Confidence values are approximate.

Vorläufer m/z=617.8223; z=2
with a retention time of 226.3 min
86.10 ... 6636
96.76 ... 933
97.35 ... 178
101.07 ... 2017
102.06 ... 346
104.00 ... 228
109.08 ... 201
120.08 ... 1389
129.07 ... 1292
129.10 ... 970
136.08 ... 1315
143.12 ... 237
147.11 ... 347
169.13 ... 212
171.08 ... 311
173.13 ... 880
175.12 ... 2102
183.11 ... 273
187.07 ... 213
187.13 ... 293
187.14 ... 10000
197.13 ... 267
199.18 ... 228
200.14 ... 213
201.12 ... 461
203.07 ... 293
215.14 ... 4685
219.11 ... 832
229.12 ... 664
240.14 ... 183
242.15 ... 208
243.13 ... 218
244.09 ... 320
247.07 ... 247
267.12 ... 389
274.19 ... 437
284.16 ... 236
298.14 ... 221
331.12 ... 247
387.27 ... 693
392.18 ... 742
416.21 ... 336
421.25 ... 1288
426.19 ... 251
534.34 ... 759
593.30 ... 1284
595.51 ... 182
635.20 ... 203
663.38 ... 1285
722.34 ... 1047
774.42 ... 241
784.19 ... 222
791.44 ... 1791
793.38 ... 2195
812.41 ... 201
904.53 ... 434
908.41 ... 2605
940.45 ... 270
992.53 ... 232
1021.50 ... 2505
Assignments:
ion	m/z
y1 +R	175.12
y2 +V	274.19
y3 +L	387.27
y4 +F	534.34
y5 +E	663.38
y6 +Q	791.44
y7 +L	904.53
b2 +GA	129.07
b3 +D	244.09
b4 +S	331.12
y6-17	774.42
b5-18	426.19
a2	101.07
imm. L/I	86.10
imm. E	102.06
imm. F	120.08
Peptide call: GADSLQEFLVR
ID confidence: very strong
Molecular formula: C54H87N15O18 | Precursor mass error: -4.3 ppm | Bonds covered: 9 of 10 | Protein match: RNA helicase (TRIADDRAFT_33552, B3SCV4)
Looks chimeric with: TLLDAEGDVFR (2+, m/z 618.32): b2 215.14, y3 421.25, y5 593.30, y6 722.34, y7 793.38, y8 908.41, y9 1021.50

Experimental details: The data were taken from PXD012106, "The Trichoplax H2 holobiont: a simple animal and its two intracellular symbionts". The sample was sourced from Trichoplax sp. H2. Experimental condition: material: whole animals. The digestion used trypsin. Acquisition: HCD on Q Exactive.